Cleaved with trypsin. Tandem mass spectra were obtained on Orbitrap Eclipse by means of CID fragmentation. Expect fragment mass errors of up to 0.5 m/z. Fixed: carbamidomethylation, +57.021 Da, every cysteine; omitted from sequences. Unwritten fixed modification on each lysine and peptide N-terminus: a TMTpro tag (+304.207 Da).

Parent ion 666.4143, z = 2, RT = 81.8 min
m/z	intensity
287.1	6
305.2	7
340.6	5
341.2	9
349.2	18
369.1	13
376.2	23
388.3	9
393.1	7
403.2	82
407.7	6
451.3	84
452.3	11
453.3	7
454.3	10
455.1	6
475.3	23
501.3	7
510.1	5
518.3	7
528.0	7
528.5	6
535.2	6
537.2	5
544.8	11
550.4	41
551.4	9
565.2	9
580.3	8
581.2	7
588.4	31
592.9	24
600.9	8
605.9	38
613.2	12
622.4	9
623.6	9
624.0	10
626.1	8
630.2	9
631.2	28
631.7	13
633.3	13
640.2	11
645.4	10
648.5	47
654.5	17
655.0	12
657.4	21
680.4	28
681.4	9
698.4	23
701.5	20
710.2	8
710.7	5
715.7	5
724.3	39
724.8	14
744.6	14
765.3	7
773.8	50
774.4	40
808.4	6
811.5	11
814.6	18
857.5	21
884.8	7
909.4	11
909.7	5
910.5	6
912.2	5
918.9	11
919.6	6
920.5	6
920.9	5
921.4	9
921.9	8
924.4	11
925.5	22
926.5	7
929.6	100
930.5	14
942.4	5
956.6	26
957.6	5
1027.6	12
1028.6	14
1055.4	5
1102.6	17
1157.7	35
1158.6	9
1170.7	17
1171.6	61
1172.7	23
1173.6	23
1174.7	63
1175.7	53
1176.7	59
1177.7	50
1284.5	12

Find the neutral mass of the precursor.
(m/z − 1.00728) × 2 = 1330.814 Da.

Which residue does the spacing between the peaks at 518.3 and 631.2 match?
Delta = 112.9; match: leucine or isoleucine (L/I) (residue mass 113.1).

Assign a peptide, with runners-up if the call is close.
AVILLDVER (99%)

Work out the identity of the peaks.
y2-NH3	287.1
b1	376.2
y3	403.2
b2	475.3
y4-NH3	501.3
y4	518.3
b3	588.4
y5	631.2
precursor-H2O++	657.4
b4	701.5
b5	814.6
y7	857.5
b6	929.6
b6 isotope	930.5
y8	956.6
y8 isotope	957.6
b7	1028.6
b8	1157.7
b8 isotope	1158.6